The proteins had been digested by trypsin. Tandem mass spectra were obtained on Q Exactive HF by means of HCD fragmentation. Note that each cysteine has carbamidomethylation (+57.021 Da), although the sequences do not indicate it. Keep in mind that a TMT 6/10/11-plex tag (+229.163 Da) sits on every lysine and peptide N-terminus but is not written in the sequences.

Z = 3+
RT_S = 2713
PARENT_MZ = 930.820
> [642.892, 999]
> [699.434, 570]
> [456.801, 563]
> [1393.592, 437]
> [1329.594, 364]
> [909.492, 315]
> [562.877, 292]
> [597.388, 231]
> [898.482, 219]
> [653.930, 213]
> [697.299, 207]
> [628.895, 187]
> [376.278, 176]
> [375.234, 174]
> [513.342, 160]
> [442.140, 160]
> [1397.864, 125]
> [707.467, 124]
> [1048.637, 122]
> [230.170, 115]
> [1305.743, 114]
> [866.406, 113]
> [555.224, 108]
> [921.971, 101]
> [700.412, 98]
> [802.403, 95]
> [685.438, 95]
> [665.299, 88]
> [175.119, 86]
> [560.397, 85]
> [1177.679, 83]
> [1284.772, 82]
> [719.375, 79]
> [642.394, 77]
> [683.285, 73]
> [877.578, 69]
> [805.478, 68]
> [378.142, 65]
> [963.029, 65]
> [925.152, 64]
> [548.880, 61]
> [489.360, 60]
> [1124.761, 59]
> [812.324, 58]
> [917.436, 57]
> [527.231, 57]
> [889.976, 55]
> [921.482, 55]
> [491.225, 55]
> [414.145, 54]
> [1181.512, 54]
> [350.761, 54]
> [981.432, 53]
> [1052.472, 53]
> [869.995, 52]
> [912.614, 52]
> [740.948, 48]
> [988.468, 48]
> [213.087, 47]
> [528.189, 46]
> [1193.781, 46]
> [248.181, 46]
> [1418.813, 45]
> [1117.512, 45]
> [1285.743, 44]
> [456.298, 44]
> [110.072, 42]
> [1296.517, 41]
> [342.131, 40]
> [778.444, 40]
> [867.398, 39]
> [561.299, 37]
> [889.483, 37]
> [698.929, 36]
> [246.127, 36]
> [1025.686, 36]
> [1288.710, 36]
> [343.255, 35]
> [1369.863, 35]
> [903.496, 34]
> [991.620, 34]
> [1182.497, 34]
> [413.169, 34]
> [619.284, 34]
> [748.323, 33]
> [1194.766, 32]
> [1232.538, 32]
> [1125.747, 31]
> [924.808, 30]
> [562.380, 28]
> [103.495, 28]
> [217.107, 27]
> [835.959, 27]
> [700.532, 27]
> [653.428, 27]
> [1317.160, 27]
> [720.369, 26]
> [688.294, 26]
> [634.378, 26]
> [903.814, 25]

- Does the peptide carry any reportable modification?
  Yes. What should be reported: oxidation on M14.

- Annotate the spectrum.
  175.12 y1; 375.23 y3; 561.30 y5; 719.38 y7; 866.41 y8; 981.43 y9; 491.23 y9^2+; 1052.47 y10; 1181.51 y11; 1393.59 y13; 697.30 y13^2+; 665.30 y18^3+; 343.26 b1; 350.76 b2^2+; 456.80 b4^2+; 1025.69 b5; 513.34 b5^2+; 562.88 b6^2+; 1284.77 b7; 642.89 b7^2+; 1397.86 b8; 699.43 b8^2+; 805.48 b10^2+; 870.00 b11^2+; 963.03 b13^2+; 802.40 y8-CH4SO; 917.44 y9-CH4SO; 988.47 y10-CH4SO; 1117.51 y11-CH4SO; 1232.54 y12-CH4SO; 1329.59 y13-CH4SO; 688.29 y13-H2O^2+; 634.38 b7-NH3^2+; 1369.86 a8; 909.49 p-CH4SO^3+; 925.15 p-NH3^3+; 213.09 internal PD; 342.13 internal PDE; 413.17 internal PDEA; 230.17 whole tag

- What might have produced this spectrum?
  #1 LKPDIVCIPDEADM(ox)GTADSLR, very high, 99%